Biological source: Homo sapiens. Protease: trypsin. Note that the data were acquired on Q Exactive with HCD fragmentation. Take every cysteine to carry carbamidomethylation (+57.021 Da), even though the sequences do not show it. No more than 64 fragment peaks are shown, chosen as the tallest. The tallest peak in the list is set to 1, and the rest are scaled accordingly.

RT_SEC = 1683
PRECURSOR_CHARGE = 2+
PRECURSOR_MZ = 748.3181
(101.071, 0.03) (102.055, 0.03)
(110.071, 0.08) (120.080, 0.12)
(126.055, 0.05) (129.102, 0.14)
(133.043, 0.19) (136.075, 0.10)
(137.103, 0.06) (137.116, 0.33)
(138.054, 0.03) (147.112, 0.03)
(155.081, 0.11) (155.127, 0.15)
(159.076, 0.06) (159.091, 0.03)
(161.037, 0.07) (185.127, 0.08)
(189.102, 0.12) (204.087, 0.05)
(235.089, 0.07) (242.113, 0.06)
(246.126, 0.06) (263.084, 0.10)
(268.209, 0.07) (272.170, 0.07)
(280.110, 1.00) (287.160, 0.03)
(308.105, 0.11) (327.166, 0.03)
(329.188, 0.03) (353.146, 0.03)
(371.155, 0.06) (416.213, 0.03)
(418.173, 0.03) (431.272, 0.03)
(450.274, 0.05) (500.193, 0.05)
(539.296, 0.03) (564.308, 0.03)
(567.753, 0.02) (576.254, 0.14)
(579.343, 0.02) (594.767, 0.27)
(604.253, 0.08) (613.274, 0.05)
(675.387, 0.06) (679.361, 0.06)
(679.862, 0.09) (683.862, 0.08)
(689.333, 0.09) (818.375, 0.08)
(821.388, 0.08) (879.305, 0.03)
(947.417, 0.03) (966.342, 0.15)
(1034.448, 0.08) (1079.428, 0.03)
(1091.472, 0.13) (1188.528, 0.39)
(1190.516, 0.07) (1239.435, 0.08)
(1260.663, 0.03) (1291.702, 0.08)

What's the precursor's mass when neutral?
Subtract 1.00728 from the m/z and multiply the result by 2: 1494.622 Da.

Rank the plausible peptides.
CFPGSEEICSSSK(+8.01)
ID confidence: 0.99

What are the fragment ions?
102.055  imm E
120.080  imm F
133.043  a1
137.116  y1-H2O
155.081  internal PG
155.127  y1
242.113  internal PGS
280.110  a2
308.105  b2
329.188  y3
371.155  internal PGSE
500.193  internal PGSEE
576.254  y5
594.767  y11 2+
689.333  y6
818.375  y7
947.417  y8
1034.448  y9
1091.472  y10
1188.528  y11

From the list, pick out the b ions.
b2.

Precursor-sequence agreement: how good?
The error is +0.4 ppm, given a calculated m/z of 748.3178.

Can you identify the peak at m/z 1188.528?
m/z 1188.528 represents y11, namely the last 11 residues (PGSEEICSSSK), charge 1+.

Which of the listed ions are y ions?
y1, y3, y5, y6, y7, y8, y9, y10 and y11.